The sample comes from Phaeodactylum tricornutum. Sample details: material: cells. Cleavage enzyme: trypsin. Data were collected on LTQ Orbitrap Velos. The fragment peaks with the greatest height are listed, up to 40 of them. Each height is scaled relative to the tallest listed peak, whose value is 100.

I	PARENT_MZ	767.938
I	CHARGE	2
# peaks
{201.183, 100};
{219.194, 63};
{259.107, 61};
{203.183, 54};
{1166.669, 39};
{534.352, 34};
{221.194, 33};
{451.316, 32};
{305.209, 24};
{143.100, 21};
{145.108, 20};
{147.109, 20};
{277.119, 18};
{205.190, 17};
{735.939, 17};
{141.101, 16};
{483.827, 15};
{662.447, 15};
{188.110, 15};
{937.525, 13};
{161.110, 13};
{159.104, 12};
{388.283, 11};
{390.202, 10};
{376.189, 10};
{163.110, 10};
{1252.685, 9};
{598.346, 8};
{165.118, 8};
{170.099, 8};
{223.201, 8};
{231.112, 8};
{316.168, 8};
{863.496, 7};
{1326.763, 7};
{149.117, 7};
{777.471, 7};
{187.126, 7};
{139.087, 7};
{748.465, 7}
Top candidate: (ac)-SFIDK(itraq8)M(ox)K(itraq8)
P(correct): 0.98
Close rivals: nothing close
Chemical formula: C55[13C]14H115N15[15N]2O19S
Monoisotopic mass: 1533.8686 Da
Backbone bonds with an ion: 4 of 6
Taxon: Phaeodactylum tricornutum
Residues whose order the peaks leave open: S1-F2, D4-K5
Peak annotations: y1 = 451.316; y2 = 598.346; b2 = 277.119; b3 = 390.202; b5 = 937.525; y2-CH4SO = 534.352; b2-H2O = 259.107; parent-CH4SO++ = 735.939; tag ion = 305.209